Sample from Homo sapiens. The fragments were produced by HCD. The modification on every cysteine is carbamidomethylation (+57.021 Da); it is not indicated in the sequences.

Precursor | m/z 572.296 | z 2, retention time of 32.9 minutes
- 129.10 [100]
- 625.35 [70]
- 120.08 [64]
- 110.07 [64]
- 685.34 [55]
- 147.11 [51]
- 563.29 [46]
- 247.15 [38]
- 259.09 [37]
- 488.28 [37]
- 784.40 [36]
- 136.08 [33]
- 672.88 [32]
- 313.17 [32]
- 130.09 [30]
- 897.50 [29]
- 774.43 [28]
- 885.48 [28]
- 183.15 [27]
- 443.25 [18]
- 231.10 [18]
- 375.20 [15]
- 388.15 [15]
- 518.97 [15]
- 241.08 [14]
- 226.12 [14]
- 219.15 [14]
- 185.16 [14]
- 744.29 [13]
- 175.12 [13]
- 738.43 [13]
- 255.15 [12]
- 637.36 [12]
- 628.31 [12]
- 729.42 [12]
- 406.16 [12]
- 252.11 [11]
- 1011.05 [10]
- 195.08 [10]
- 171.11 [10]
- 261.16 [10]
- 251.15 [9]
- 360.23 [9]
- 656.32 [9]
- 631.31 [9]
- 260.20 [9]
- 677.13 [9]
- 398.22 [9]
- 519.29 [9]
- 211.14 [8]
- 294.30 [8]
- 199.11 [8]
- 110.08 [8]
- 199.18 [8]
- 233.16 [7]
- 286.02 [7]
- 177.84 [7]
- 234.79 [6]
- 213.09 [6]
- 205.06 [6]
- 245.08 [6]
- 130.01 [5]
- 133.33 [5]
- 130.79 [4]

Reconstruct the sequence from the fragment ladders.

The precursor at m/z 572.296 with charge 2+ has a neutral mass of 1142.577 Da.

y ladder as read from the C-terminus, with water plus a proton (19.018) as the base:
y1 147.11: +128.09 = K
y2 261.16: +114.05 = N
y3 375.20: +114.04 = N
y4 488.28: +113.08 = L/I
y5 625.35: +137.07 = H
y6 738.43: +113.08 = L/I
Step from the final y ion to the whole peptide (MH+): 405.15 = a gap that this step does not resolve

b series, reading in from the N-terminus, initial value a proton (1.007):
b2 259.09: +258.08 = maybe E + E
b3 406.16: +147.07 = F

Partial sequence: [gap 258.08]FLHLNNK. Any L could be I.

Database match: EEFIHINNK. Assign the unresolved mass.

Gap 258.08 -> EE (258.085)
The peptide's calculated mass is 1142.572 Da.

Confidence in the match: 99%
Fragment ions:
- y1-H2O, 129.10
- y5, 625.35
- immonium F, 120.08
- immonium H, 110.07
- y1, 147.11
- parent-H2O(2+), 563.29
- b2, 259.09
- y4, 488.28
- y5(2+), 313.17
- y1-NH3, 130.09
- y7(2+), 443.25
- a2, 231.10
- y3, 375.20
- b3-H2O, 388.15
- b2-H2O, 241.08
- y6, 738.43
- b3, 406.16
- y2, 261.16
- int. IH, 251.15
- int. FIH, 398.22